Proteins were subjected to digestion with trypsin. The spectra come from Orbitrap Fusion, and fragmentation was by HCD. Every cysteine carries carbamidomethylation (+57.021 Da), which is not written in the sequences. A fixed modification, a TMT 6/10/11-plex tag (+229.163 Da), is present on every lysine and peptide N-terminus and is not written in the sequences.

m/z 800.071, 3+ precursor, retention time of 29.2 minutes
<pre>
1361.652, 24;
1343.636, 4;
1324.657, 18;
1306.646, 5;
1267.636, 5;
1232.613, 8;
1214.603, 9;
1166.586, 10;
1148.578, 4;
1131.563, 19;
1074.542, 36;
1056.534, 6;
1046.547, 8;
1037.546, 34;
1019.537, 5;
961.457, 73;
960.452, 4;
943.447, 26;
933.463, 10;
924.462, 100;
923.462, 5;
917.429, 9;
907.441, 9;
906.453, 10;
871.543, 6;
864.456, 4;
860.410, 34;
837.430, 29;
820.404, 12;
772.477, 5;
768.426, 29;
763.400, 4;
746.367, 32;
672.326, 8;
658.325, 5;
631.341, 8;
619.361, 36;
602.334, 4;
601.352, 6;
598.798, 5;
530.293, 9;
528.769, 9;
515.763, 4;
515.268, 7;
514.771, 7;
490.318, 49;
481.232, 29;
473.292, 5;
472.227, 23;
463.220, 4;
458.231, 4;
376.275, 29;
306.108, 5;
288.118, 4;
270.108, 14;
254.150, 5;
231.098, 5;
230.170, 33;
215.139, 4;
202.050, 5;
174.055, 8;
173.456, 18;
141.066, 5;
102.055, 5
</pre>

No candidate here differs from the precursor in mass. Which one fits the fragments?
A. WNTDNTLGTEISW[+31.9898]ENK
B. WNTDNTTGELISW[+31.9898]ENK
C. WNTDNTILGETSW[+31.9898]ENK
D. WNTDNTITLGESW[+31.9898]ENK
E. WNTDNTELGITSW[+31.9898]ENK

Result: A, WNTDNTLGTEISW[+31.9898]ENK. How many b and y ions match? 18 for A, 12 for B, 12 for C, 12 for D and 10 for E.

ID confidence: 0.90
Identified fragments: y5 (924.462) | b6 (961.457) | y2 (490.318) | y3 (619.361) | b7 (1074.542) | b5 (860.410) | y6 (1037.546) | intact tag (230.170) | b4 (746.367) | y1 (376.275) | y4 (837.430) | b6-H2O (943.447) | b10 (1361.652) | b8 (1131.563) | y9 (1324.657) | int(GTE-H2O) (270.108) | y4-NH3 (820.404) | y7 (1166.586) | y5-H2O (906.453) | a6 (933.463) | b2 (530.293) | b9-H2O (1214.603) | y5-NH3 (907.441) | b9 (1232.613) | a7 (1046.547) | b3 (631.341) | y3-H2O (601.352) | b7-H2O (1056.534) | immonium E (102.055) | y9-H2O (1306.646) | y6-H2O (1019.537) | int(SW[+31.9898]) (306.108) | y2-NH3 (473.292) | int(TE) (231.098) | y8 (1267.636) | b10-H2O (1343.636) | int(TL) (215.139) | int(GTE) (288.118) | y3-NH3 (602.334) | y7-H2O (1148.578)